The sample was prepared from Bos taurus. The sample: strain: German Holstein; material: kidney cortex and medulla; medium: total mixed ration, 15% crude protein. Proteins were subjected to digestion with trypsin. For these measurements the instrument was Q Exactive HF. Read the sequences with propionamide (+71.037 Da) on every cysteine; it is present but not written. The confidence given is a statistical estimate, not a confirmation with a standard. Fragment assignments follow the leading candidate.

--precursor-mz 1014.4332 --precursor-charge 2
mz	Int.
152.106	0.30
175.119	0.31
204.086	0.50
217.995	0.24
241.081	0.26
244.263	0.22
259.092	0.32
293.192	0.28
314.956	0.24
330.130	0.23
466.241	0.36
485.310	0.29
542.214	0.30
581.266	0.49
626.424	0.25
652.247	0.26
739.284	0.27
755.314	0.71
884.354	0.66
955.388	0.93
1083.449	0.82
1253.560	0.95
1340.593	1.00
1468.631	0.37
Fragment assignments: 175.119 y1; 466.241 y3; 581.266 y4; 755.314 y5; 884.354 y6; 955.388 y7; 1083.449 y8; 1253.560 y10; 1340.593 y11; 1468.631 y12; 330.130 b3; 542.214 b5-H2O; 241.081 internal EE-H2O; 259.092 internal EE
Proposed peptide: EAEETQSGLQAECDQYR 95%
Mods: only the fixed ones; Chemical formula: C81H126N24O35S; Mass error: -1.0 ppm; Cleavages seen: 11 of 16; Neutral mass: 2026.852 Da